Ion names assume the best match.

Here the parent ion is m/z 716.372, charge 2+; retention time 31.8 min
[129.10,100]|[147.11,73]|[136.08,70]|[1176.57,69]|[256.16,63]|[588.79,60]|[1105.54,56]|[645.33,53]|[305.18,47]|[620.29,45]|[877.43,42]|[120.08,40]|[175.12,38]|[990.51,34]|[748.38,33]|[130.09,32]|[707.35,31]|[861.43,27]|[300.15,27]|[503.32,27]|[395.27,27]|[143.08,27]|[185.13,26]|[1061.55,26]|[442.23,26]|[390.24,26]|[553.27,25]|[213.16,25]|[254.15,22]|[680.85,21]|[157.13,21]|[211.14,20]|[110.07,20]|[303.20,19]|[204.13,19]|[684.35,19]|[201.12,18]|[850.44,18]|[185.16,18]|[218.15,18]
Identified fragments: 147.11 y1; 218.15 y2; 305.18 y3; 620.29 y6; 748.38 y7; 877.43 y8; 990.51 y9; 1105.54 y10; 553.27 y10++; 1176.57 y11; 588.79 y11++; 645.33 y12++; 680.85 y13++; 143.08 b2; 256.16 b3; 442.23 b5; 684.35 b7; 129.10 y1-H2O; 130.09 y1-NH3; 201.12 y2-NH3; 707.35 precursor-H2O++; 157.13 int(AI-CO); 185.13 int(AI); 300.15 int(IAD)
Interpretation: AAIADLEKAEDSAK
Est. probability: 99%
Formula: C60H102N16O24
Calculated mass: 1430.7253 Da
Explained intensity: 69%
Cleavages seen: 11 of 13
Precursor neutral mass: 1430.729 Da

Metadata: Cleavage enzyme: trypsin.